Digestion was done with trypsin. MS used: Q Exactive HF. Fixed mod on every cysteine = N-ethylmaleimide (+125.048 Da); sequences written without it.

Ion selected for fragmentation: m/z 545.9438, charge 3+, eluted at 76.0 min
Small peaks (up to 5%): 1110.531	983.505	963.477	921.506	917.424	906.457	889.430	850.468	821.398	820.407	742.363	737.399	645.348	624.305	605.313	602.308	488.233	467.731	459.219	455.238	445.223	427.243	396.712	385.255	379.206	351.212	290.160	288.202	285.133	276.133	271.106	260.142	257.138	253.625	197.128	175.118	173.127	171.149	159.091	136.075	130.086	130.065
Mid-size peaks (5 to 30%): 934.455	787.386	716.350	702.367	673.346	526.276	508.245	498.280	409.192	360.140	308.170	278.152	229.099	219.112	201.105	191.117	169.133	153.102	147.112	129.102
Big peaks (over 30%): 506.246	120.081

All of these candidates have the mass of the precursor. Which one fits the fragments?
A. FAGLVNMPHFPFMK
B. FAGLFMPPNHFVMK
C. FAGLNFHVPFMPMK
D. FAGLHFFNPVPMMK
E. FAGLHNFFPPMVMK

FAGLHFFNPVPMMK, labeled D.

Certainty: very high
Peak assignments: [(120.081, "immonium F"), (129.102, "y1-18"), (130.086, "y1-17"), (147.112, "y1"), (169.133, "int PV-28"), (191.117, "a2"), (197.128, "int PV"), (201.105, "b2-18"), (219.112, "b2"), (229.099, "int PM"), (253.625, "y4^2"), (257.138, "int HF-28"), (260.142, "y2-18"), (276.133, "b3"), (278.152, "y2"), (285.133, "int HF"), (308.170, "int GLH"), (360.140, "int PMM"), (379.206, "int AGLH"), (409.192, "y3"), (455.238, "int GLHF"), (459.219, "b8-17^2"), (467.731, "b8^2"), (488.233, "y4-18"), (498.280, "a5"), (506.246, "y4"), (526.276, "b5"), (605.313, "y5"), (624.305, "y10^2"), (645.348, "a6"), (673.346, "b6"), (702.367, "y6"), (820.407, "b7"), (906.457, "a8"), (917.424, "b8-17"), (934.455, "b8"), (963.477, "y8")]